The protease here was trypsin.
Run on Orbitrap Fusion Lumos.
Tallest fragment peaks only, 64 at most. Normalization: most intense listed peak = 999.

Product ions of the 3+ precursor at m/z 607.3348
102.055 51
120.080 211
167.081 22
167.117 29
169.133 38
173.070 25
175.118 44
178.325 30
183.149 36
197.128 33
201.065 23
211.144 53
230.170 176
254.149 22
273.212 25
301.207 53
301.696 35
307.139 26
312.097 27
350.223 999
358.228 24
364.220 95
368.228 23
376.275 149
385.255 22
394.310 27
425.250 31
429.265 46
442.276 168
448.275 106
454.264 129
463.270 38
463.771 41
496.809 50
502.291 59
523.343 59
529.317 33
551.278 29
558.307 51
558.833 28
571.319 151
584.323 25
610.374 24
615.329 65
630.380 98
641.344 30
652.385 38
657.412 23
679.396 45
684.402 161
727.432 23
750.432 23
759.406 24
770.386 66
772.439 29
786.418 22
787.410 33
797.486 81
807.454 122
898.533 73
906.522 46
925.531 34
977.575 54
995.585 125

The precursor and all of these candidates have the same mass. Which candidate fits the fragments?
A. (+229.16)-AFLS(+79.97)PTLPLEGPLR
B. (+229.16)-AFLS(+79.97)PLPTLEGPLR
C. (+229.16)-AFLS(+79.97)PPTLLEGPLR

The peptide is (+229.16)-AFLS(+79.97)PPTLLEGPLR (C). Per candidate, the matched b and y ions number 8 for A, 8 for B and 10 for C.

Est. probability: 99%
Identified fragments: 102.055 = Imm-E; 120.080 = Imm-F; 175.118 = y1; 230.170 = tag ion; 273.212 = a1; 301.207 = b1; 368.228 = y3-NH3; 385.255 = y3; 425.250 = y4-NH3; 442.276 = y4; 448.275 = b2; 571.319 = y5; 630.380 = b4-H3PO4; 684.402 = y6; 727.432 = b5-H3PO4; 797.486 = y7; 898.533 = y8; 925.531 = b7-H3PO4; 977.575 = y9-H2O; 995.585 = y9